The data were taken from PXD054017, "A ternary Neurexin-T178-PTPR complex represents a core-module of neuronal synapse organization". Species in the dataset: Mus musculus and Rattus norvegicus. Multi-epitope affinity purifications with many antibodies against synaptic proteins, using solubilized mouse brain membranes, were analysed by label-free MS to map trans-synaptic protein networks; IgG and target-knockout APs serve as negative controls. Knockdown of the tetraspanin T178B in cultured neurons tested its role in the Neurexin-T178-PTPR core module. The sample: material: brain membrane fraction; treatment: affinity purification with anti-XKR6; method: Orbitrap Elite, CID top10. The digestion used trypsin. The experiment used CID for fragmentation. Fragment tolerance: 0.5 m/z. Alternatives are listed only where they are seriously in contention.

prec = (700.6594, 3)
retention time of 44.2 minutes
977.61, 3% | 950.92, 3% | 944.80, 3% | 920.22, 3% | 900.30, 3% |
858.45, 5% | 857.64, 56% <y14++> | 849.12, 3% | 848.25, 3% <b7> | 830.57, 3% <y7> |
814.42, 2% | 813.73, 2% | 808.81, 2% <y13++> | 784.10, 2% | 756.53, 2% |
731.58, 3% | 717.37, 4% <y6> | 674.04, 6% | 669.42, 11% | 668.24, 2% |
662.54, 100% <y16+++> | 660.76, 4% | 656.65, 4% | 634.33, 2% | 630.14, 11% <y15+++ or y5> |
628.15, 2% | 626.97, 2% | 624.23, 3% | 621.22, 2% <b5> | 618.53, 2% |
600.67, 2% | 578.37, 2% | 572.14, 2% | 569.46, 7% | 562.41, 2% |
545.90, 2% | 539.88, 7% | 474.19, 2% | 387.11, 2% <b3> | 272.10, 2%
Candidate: DPC(pam)PHQVDC(cam)FLSRPTEK (prob. 90%)
PTMs: propionamide on C3 and carbamidomethylation on C9; Chemical formula: C89H138N26O29S2; Calculated monoisotopic mass: 2098.9564 Da; Precursor error: -0.0 ppm; Bond coverage: 7 of 16